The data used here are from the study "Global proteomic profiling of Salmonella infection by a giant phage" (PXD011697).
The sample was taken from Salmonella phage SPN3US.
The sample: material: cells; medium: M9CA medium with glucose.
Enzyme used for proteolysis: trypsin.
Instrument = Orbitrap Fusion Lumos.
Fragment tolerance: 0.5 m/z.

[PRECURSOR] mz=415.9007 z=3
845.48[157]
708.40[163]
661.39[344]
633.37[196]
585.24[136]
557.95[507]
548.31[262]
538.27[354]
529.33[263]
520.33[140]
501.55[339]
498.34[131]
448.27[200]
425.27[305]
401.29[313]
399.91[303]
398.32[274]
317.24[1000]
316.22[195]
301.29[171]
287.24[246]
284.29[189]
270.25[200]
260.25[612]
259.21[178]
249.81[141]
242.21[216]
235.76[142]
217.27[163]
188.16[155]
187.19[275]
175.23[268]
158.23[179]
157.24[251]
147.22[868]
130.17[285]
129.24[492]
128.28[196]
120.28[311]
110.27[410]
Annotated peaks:
y1 147.22
y3 301.29
y4 448.27
y5 585.24
y7 845.48
b3 401.29
b4 548.31
b5 661.39
b6(2+) 399.91
b8(2+) 501.55
a4 520.33
a1 or y1-H2O 129.24
Imm-H 110.27
Imm-F 120.28
Possible identities:
* RPFFLHFGPK, probability 99%
Explained intensity: 39%; Cleavages seen: 7 of 9; Taxon: Salmonella phage; Observed mass: 1244.680 Da; Stretches of unproven order: R1-F3